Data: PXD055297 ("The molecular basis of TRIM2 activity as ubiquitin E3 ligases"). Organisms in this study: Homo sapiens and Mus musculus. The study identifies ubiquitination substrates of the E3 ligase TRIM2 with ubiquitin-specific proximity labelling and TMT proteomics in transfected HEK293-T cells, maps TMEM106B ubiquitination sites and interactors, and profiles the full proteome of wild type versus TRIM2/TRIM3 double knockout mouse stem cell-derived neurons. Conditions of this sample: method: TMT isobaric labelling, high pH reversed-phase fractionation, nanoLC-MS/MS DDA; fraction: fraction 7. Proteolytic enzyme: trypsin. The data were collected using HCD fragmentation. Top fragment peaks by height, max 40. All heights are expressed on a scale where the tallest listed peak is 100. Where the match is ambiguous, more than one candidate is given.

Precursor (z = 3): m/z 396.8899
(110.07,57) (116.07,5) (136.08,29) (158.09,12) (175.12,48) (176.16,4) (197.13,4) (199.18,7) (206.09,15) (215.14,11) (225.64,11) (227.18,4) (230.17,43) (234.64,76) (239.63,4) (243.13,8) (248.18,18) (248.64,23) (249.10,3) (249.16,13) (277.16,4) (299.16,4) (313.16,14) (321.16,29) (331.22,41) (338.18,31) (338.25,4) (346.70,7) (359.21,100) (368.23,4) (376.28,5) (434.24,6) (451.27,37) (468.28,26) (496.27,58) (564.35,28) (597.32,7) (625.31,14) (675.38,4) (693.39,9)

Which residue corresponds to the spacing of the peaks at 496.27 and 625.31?
Gap 129.04: glutamate (E), residue mass 129.04.

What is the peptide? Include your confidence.
[TMT6plex]-EHELLYR
Probability: 0.99

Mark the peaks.
175.12 y1+
338.18 y2+
451.27 y3+
564.35 y4+
693.39 y5+
359.21 b1+
496.27 b2+
248.64 b2++
625.31 b3+
313.16 b3++
158.09 y1-NH3+
321.16 y2-NH3+
434.24 y3-NH3+
675.38 y5-H2O+
239.63 b2-H2O++
331.22 a1+
468.28 a2+
597.32 a3+
199.18 int. LL-CO
215.14 int. EL-CO
227.18 int. LL
243.13 int. EL
249.16 int. LY-CO
277.16 int. LY
110.07 imm(H)
136.08 imm(Y)
230.17 intact tag

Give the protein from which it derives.
Microtubule cross-linking factor 3 (MTCL3, Q5TF21, Homo sapiens), residues 867 to 873 (other genes whose proteins hold it: 1).

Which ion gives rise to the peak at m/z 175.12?
You are looking at y1+ at m/z 175.12, which corresponds to the last residue (R), charge 1+.